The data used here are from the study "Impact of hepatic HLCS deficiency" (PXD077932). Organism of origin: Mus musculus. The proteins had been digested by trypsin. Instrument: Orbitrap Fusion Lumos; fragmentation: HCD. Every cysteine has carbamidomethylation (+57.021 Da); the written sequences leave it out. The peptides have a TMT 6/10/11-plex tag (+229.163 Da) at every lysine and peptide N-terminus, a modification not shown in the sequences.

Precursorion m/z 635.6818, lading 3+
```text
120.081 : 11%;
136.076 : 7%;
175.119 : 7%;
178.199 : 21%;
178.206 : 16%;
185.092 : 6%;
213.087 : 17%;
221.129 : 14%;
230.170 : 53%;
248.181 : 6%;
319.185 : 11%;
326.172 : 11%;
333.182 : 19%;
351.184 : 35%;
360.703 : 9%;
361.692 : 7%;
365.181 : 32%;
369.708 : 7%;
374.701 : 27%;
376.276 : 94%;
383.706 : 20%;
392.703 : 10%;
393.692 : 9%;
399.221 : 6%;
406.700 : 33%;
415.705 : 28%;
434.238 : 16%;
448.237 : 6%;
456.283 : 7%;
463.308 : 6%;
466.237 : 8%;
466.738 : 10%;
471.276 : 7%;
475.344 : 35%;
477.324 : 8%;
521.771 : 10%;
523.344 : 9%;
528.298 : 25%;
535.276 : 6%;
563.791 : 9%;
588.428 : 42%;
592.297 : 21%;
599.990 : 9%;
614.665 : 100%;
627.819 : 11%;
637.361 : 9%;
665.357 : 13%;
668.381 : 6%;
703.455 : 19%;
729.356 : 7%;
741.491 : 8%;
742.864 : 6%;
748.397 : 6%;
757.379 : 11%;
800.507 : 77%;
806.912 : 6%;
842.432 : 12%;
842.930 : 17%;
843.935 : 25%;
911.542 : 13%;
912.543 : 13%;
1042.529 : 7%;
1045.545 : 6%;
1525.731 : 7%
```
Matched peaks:
| m/z | ion |
|---|---|
| 376.276 | y1 +K |
| 475.344 | y2 +V |
| 588.428 | y3 +L |
| 703.455 | y4 +D |
| 800.507 | y5 +P |
| 535.276 | b3 +M[Oxidation]AS |
| 592.297 | b4 +G |
| 729.356 | b5 +H |
| 365.181 | b5++ |
| 415.705 | b6++ +T |
| 911.542 | y6-NH3 |
| 471.276 | b3-CH4SO |
| 528.298 | b4-CH4SO |
| 665.357 | b5-CH4SO |
| 406.700 | b6-H2O++ |
| 326.172 | PDL internal |
| 120.081 | F immonium |
| 230.170 | tag ion |
| 912.543 | y6-NH3 iso1 |
Top candidate: M[Oxidation]ASGHTFQPDLVK
Confidence in the match: 99%
Formula: C79[13C]8H139N19[15N]2O24S | Explained intensity: 48% | Bonds covered: 9 of 12 | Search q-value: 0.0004 | Organism: Mus musculus | Measured neutral mass: 1904.024 Da | Stretches of unproven order: M1-S3, F7-Q8